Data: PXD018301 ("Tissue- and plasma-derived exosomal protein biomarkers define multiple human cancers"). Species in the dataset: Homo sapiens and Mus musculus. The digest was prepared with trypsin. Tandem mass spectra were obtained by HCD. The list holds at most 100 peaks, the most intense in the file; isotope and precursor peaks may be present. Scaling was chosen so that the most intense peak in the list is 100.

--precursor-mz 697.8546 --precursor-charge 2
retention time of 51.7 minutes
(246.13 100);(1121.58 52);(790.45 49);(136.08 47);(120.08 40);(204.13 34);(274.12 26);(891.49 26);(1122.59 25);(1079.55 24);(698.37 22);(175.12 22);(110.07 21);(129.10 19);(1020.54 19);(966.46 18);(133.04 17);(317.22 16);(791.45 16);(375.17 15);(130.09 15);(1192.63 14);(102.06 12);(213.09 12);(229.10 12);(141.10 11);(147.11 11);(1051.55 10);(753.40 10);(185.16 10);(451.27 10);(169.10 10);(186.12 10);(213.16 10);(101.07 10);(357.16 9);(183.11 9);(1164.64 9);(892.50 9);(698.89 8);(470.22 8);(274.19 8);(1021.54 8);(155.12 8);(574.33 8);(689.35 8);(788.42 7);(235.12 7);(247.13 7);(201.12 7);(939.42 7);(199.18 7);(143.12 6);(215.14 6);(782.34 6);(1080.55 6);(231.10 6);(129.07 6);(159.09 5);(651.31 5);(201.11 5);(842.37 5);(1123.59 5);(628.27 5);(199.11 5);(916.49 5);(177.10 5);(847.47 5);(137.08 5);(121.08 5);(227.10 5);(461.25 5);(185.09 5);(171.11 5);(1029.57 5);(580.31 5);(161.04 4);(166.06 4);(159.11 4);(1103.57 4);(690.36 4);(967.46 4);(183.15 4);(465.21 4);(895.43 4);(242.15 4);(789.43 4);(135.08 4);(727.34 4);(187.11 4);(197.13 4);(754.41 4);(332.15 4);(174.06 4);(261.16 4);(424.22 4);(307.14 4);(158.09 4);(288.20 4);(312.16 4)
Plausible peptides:
#1 C(cam)LTETPIEYLR	99%
Error: +2.5 ppm | Share of listed intensity explained: 47% | Bond coverage: 8 of 10
Fragment assignments: 175.12 y1 | 288.20 y2 | 451.27 y3 | 580.31 y4 | 790.45 y6 | 891.49 y7 | 1020.54 y8 | 1121.58 y9 | 274.12 b2 | 375.17 b3 | 158.09 y1-NH3 | 1103.57 y9-H2O | 357.16 b3-H2O | 133.04 a1 | 246.13 a2 | 171.11 int. TP-CO | 197.13 int. LT-H2O | 199.11 int. TP | 213.09 int. TE-H2O | 215.14 int. LT | 231.10 int. TE | 332.15 int. TET | 102.06 immonium E | 136.08 immonium Y | 137.08 immonium Y M+1 | 247.13 a2 M+1 | 791.45 y6 M+1 | 892.50 y7 M+1 | 1021.54 y8 M+1 | 1122.59 y9 M+1 | 1123.59 y9 M+2